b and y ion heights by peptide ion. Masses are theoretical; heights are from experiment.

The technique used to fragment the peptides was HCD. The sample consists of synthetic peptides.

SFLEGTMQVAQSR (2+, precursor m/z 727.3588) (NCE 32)
175.12 10 y1
235.11 87 b2
262.15 16 y2
348.19 22 b3
390.21 17 y3
461.25 42 y4
477.23 5 b4
489.25 1 y9(2+)
534.26 1 b5
560.32 28 y5
610.31 1 y11(2+)
635.30 3 b6
688.37 36 y6
766.34 1 b7
819.41 39 y7
920.46 23 y8
977.48 100 y9
993.47 1 b9
1106.53 61 y10
1192.57 1 b11
1219.61 22 y11

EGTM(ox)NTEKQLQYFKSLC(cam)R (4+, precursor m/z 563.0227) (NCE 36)
175.12 22 y1
187.07 5 b2
332.18 8 y5(2+)
335.15 17 y2
405.72 12 y6(2+)
448.23 22 y3
487.25 24 y7(2+)
490.93 3 y11(3+)
535.27 100 y4
551.28 19 y8(2+)
567.63 8 y13(3+)
601.29 6 b15(3+)
605.65 11 y14(3+)
607.82 23 y9(2+)
654.66 7 y15(3+)
663.36 76 y5
671.85 17 y10(2+)
688.34 4 y16(3+)
707.35 3 y17(3+)
735.90 15 y11(2+)
800.42 8 y12(2+)
810.43 38 y6
850.94 6 y13(2+)
973.49 30 y7
1101.55 11 y8
1214.64 7 y9

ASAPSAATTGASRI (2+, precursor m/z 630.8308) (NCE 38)
159.08 18 b2
230.11 8 b3
288.20 3 y2
327.17 39 b4
375.24 8 y3
414.20 3 b5
446.27 8 y4
485.24 3 b6
503.29 45 y5
516.28 47 y11(2+)
551.80 4 y12(2+)
556.27 1 b7
604.34 58 y6
705.39 100 y7
776.43 89 y8
847.46 70 y9
934.50 100 y10
1031.55 82 y11
1102.59 6 y12
1189.62 1 y13

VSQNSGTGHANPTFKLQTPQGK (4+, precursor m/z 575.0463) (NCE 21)
187.11 25 b2
594.65 25 y17(3+)
623.66 25 y18(3+)
661.67 67 y19(3+)
698.68 33 b20(3+)
704.36 75 y20(3+)
733.37 100 y21(3+)

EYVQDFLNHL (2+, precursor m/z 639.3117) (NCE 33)
132.10 6 y1
269.16 81 y2
293.11 100 b2
383.20 61 y3
392.18 8 b3
496.29 36 y4
643.36 46 y5
758.38 91 y6
886.44 62 y7
985.51 48 y8